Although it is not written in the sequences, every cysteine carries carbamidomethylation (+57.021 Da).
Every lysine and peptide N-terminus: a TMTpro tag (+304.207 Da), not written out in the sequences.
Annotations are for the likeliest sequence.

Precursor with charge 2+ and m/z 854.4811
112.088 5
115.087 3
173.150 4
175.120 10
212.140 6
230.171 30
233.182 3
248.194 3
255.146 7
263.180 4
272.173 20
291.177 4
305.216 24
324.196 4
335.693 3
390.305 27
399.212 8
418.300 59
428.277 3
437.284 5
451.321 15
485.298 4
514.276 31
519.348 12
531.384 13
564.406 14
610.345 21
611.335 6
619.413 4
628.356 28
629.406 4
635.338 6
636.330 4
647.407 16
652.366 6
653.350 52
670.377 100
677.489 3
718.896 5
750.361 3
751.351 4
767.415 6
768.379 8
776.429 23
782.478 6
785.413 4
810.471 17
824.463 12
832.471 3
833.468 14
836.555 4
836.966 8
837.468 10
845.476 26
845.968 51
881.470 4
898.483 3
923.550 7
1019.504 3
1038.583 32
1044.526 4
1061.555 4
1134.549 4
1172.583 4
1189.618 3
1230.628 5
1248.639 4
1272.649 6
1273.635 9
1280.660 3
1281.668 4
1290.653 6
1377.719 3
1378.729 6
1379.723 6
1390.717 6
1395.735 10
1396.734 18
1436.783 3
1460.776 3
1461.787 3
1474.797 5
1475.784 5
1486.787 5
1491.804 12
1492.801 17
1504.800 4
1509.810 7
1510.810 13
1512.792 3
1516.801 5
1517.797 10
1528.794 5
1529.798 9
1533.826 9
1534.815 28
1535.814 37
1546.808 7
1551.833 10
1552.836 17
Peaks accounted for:
y1	175.120
y2	272.173
y3	428.277
y4	485.298
y6	670.377
y6^2+	335.693
y7	785.413
y8	898.483
y9	1061.555
y10	1189.618
y11	1290.653
b1	418.300
b2	519.348
b3	647.407
b4	810.471
b5	923.550
b6	1038.583
b10	1436.783
b10^2+	718.896
b11	1533.826
b11^2+	767.415
y2-NH3	255.146
y6-NH3	653.350
y7-NH3	768.379
y8-NH3	881.470
y9-NH3	1044.526
y10-NH3	1172.583
y11-H2O	1272.649
y11-NH3	1273.635
b3-H2O	629.406
b11-NH3	1516.801
a1	390.305
a3	619.413
a4	782.478
p-H2O^2+	845.476
p-NH3^2+	845.968
int GQGR	399.212
R-NH3 immonium	112.088
cleaved tag	305.216
Sequence: LTQYIDGQGRPR
Reliability: 99%
Mods: only the fixed ones | Elemental formula: C68[13C]7H123N21[15N]2O22 | Monoisotopic mass: 1706.9389 Da | Cleavages seen: 10 of 11 | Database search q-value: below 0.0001 | Order not fixed by the main ion series: G7-Q8

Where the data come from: organism=Mus musculus. Chronic restraint stress was used to model depression in mice, and proteins of the medial prefrontal cortex were compared between stressed and control mice by TMT-labelled quantitative proteomics. Differential proteins were analysed for functional enrichment, pointing to synaptic function, autophagy and Wnt2b/beta-catenin signalling. Sample conditions: material: medial prefrontal cortex. Protein cleavage by trypsin. Recorded on Orbitrap Fusion Lumos.